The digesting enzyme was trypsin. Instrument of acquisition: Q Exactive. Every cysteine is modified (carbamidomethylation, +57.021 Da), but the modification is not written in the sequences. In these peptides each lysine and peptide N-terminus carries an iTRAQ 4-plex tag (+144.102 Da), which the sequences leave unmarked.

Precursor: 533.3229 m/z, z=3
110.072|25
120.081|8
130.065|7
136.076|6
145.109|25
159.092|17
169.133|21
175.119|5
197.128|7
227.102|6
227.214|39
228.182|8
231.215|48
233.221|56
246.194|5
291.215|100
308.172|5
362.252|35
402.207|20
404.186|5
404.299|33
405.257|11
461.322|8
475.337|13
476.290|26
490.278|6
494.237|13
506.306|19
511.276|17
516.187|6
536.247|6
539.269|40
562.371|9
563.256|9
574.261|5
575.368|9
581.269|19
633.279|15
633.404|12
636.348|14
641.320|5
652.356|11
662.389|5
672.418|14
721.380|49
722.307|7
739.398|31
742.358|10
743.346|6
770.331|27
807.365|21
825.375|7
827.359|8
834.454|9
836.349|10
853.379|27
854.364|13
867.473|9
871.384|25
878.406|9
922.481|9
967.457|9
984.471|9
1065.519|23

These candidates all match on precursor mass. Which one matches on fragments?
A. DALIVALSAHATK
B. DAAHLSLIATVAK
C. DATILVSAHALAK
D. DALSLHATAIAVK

Best fit: B
Matched b and y ions: 1 for A, 9 for B, 3 for C and 2 for D.

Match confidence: 0.99
Marked peaks:
y(1) 291.215
y(2) 362.252
y(3) 461.322
y(4) 562.371
y(5) 633.404
b(3) 402.207
b(4) 539.269
b(5) 652.356
b(6) 739.398
b(6)-H2O 721.380
b(7)-H2O 834.454
a(4) 511.276
H immonium 110.072
whole tag 145.109